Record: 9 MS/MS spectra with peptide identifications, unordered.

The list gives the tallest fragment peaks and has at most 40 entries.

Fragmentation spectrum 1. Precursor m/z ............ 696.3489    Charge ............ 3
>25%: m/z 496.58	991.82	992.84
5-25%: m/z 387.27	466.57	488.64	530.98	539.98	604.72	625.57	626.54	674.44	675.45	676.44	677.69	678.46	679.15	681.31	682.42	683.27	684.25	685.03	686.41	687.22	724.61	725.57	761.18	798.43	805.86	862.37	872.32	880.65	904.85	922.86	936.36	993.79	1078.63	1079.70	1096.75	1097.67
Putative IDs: {"DQTFAESTSEPGLVFLFAK": "90%"}
Identified fragments: y9²⁺ 496.58 | b10-H2O²⁺ 539.98 | y11²⁺ 604.72 | y5 625.57 | y5 M+1 626.54 | b6-H2O 674.44 | b13²⁺ 682.42 | y6 724.61 | y6 M+1 725.57 | b15²⁺ 805.86 | b16²⁺ 862.37 | y16²⁺ 872.32 | b8 880.65 | y17²⁺ 922.86 | y9 991.82 | y9 M+1 992.84 | b10-H2O 1078.63 | b10-H2O M+1 1079.70 | b10 1096.75 | b10 M+1 1097.67

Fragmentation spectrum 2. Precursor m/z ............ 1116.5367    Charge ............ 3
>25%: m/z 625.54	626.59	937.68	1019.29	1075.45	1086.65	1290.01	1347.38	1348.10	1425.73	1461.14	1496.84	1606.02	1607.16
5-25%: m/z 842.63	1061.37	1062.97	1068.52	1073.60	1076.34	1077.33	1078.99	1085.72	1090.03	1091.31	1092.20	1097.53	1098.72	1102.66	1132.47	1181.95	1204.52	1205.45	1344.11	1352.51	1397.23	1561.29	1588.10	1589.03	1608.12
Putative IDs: {"NLEAAGVDSEVIIYPNNGHAFMNSSDEAVKR": "90%"}
Identified fragments: y17³⁺ 625.54 | y17²⁺ 937.68 | y18²⁺ 1019.29 | b11-NH3 1068.52 | y19²⁺ 1075.45 | b11 1085.72 | b21-H2O²⁺ 1097.53 | y20²⁺ 1132.47 | y21²⁺ 1181.95 | y23²⁺ 1290.01 | y24²⁺ 1347.38 | y27²⁺ 1461.14

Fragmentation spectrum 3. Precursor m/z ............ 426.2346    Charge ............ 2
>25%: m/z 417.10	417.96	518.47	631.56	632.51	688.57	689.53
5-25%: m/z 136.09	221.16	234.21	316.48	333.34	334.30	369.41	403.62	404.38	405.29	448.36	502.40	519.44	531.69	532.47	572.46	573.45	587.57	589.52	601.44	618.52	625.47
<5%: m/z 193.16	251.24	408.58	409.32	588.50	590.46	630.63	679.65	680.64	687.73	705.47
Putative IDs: {"YGLNAVSK": "99%"}
Identified fragments: a2 193.16 | b2 221.16 | y2 234.21 | y3 333.34 | b3 334.30 | y4 404.38 | y4 M+1 405.29 | b4 448.36 | b5-NH3 502.40 | y5 518.47 | b5 519.44 | b6-NH3 601.44 | b6 618.52 | y6 631.56 | y6 M+1 632.51 | y7 688.57 | y7 M+1 689.53 | b7 705.47

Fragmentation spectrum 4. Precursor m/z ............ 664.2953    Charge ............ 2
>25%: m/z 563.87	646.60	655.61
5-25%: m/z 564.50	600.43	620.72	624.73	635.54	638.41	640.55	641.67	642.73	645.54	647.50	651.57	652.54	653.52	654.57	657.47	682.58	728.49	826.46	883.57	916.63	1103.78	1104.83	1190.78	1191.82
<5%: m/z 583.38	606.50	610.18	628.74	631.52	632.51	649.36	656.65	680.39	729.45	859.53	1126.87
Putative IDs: {"HSGYGGYGSWTR": "90%"}
Identified fragments: y5 606.50 | precursor-H2O²⁺ 655.61 | y7 826.46 | y8 883.57 | y10 1103.78 | y10 M+1 1104.83 | y11 1190.78 | y11 M+1 1191.82

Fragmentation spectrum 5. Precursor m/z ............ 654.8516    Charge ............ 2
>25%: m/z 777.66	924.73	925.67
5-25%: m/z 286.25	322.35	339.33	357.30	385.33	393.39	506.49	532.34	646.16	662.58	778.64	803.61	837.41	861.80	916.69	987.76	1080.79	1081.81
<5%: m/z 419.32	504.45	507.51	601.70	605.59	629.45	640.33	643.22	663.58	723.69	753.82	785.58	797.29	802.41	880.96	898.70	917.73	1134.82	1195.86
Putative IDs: {"IDGVFDGVLAFR": "99%"}
Identified fragments: b3 286.25 | y2 322.35 | a4 357.30 | b4 385.33 | y3 393.39 | a5 504.45 | y4 506.49 | y4 M+1 507.51 | y5 605.59 | b6-H2O 629.45 | precursor-H2O²⁺ 646.16 | y6 662.58 | y6 M+1 663.58 | y7 777.66 | y7 M+1 778.64 | b8-H2O 785.58 | b8 803.61 | b9-H2O 898.70 | b9 916.69 | b9 M+1 917.73 | y8 924.73 | y8 M+1 925.67 | b10 987.76 | y10 1080.79 | y10 M+1 1081.81 | b11 1134.82 | y11 1195.86

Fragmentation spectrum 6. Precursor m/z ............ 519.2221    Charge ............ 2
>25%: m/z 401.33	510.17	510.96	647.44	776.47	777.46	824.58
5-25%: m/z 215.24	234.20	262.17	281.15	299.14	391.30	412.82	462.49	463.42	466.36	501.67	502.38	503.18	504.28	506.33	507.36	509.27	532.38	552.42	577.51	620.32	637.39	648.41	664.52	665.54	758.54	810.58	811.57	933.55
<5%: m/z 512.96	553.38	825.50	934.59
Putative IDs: {"NFEDMPER": "99%"}
Identified fragments: a2 234.20 | b2 262.17 | b3 391.30 | y3 401.33 | y7²⁺ 462.49 | b4 506.33 | precursor-H2O²⁺ 510.17 | y4 532.38 | b5-NH3 620.32 | b5 637.39 | y5 647.44 | y5 M+1 648.41 | y6-H2O 758.54 | y6 776.47 | y6 M+1 777.46

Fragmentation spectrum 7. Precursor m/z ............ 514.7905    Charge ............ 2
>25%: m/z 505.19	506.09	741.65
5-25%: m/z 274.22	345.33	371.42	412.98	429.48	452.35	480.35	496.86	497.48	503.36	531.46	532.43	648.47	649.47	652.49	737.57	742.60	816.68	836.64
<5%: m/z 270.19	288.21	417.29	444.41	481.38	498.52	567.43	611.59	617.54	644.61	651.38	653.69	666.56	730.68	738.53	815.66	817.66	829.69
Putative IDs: {"EGTPISVAVR": "99%"}
Identified fragments: b3-H2O 270.19 | y2 274.22 | b3 288.21 | y3 345.33 | y7²⁺ 371.42 | y4 444.41 | b5-H2O 480.35 | b5-H2O M+1 481.38 | precursor-H2O²⁺ 506.09 | y5 531.46 | y5 M+1 532.43 | b6-H2O 567.43 | y6 644.61 | b8-H2O 737.57 | b8-H2O M+1 738.53 | y7 741.65 | y7 M+1 742.60 | b9-H2O 836.64

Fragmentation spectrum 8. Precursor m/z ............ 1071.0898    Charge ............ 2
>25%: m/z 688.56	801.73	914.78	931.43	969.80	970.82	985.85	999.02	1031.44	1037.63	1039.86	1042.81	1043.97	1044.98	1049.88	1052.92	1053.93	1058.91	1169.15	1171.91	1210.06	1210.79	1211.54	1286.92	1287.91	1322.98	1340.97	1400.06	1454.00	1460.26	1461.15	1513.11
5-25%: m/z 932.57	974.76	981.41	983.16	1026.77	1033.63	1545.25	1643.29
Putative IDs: {"LTVDSILLDEGAIIQEGLNK": "90%"}
Identified fragments: y6 688.56 | y7 801.73 | y8 914.78 | b9 970.82 | y9 985.85 | y10 1042.81 | y10 M+1 1043.97 | y11 1171.91 | y12 1286.92 | y12 M+1 1287.91 | b13-H2O 1322.98 | b13 1340.97 | y13 1400.06 | b14 1454.00 | y14 1513.11

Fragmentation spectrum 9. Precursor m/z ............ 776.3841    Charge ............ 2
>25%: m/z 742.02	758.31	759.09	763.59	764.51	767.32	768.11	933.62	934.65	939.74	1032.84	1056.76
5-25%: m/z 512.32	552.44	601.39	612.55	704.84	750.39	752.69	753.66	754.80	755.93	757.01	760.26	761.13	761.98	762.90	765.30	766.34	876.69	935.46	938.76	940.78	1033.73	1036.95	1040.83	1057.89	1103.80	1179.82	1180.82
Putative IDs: {"GSVEFVGINHYSSR": "99%"}
Identified fragments: y4 512.32 | b6-H2O 601.39 | y12²⁺ 704.84 | y6 763.59 | y6 M+1 764.51 | precursor-H2O²⁺ 767.32 | y7 876.69 | y8 933.62 | y8 M+1 934.65 | y9 1032.84 | y9 M+1 1033.73 | b10 1040.83 | y10 1179.82 | y10 M+1 1180.82

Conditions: The sample was obtained from Selaginella moellendorffii. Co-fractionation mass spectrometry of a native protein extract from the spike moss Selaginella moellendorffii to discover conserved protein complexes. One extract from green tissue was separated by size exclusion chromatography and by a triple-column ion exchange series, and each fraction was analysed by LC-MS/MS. For digestion, trypsin was used. What were the spectra measured on? Orbitrap Fusion Lumos. Fragments were measured at unit resolution, so match them within 0.5 m/z.